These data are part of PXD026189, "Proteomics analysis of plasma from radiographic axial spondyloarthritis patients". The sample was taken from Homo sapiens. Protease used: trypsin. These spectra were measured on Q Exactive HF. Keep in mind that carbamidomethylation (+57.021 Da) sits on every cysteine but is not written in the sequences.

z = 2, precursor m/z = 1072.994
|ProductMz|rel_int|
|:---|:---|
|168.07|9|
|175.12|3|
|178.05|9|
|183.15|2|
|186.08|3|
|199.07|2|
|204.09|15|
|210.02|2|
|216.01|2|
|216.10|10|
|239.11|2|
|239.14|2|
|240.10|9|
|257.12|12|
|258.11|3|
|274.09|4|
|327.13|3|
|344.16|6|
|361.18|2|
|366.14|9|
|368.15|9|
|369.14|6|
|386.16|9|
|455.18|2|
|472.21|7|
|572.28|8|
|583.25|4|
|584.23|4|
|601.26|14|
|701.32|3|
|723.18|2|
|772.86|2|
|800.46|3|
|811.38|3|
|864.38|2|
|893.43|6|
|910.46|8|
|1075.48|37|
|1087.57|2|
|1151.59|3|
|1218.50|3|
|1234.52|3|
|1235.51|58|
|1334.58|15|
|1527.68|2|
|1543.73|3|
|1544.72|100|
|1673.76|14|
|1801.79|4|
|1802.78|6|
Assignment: SQQQEPLVCPNYQ[Deamidated]SYFR (confidence 0.98)
Elemental formula: C94H137N25O31S | Explained intensity: 81% | Backbone bonds with an ion: 11 of 16 | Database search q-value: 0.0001 | Precursor neutral mass: 2143.973 Da
Matched peaks: 175.12 (y(1)) | 572.28 (y(4)) | 701.32 (y(5)) | 864.38 (y(6)) | 1075.48 (y(8)) | 1235.51 (y(9)) | 1334.58 (y(10)) | 1544.72 (y(12)) | 772.86 (y(12)^2+) | 1673.76 (y(13)) | 1801.79 (y(14)) | 216.10 (b(2)) | 344.16 (b(3)) | 472.21 (b(4)) | 601.26 (b(5)) | 910.46 (b(8)) | 1218.50 (y(9)-NH3) | 1527.68 (y(12)-NH3) | 199.07 (b(2)-NH3) | 327.13 (b(3)-NH3) | 455.18 (b(4)-NH3) | 583.25 (b(5)-H2O) | 584.23 (b(5)-NH3) | 893.43 (b(8)-NH3) | 240.10 (int QE-H2O) | 257.12 (int QQ) | 258.11 (int QE) | 368.15 (int QQE-H2O) | 386.16 (int QQE) | 1802.78 (y(14) isotope)